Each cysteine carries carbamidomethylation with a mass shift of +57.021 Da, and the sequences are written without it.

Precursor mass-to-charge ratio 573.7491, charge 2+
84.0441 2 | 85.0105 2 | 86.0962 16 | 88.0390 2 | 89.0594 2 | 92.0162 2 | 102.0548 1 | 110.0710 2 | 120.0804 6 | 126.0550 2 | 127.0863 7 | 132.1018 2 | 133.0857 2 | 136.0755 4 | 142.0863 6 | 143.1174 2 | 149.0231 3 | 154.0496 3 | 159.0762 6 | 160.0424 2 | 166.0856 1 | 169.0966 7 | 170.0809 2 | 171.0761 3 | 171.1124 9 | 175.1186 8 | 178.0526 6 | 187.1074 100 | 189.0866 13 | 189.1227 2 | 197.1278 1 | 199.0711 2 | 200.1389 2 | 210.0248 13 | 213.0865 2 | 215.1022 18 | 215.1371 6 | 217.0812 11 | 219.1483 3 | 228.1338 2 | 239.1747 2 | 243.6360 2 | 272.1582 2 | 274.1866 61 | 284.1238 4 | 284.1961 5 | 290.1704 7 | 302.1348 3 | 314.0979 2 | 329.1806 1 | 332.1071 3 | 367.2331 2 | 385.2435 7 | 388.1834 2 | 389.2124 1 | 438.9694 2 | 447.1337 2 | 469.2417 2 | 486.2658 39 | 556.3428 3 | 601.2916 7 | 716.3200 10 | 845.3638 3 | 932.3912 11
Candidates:
  DVSEDDPDVR (almost certain, 99%)
PTMs: none
Error: -0.0 ppm
Intensity explained: 66%
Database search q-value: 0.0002
Species: Mus musculus
Observed mass: 1145.484 Da
Order taken from the database: D1-V2
Matched peaks: {"175.1186": "y1", "274.1866": "y2", "389.2124": "y3", "486.2658": "y4", "601.2916": "y5", "716.3200": "y6", "845.3638": "y7", "932.3912": "y8", "215.1022": "b2", "302.1348": "b3", "469.2417": "y4-17", "284.1238": "b3-18", "88.0390": "a1", "187.1074": "a2", "189.0866": "internal SE-28", "199.0711": "internal SE-18", "213.0865": "internal DP", "217.0812": "internal SE", "314.0979": "internal SED-18", "332.1071": "internal SED", "447.1337": "internal SEDD", "84.0441": "imm E-18", "102.0548": "imm E"}

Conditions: The material is from Mus musculus. Conditions of this sample: strain: C57BL/6J; material: testis; time: 8 weeks of age; extract: calmodulin immunoprecipitation eluate. Proteolytic enzyme: trypsin. Instrument = Q Exactive HF. Peaks come from MaxQuant's processed lists, in which most multiply charged fragments are given as 1+.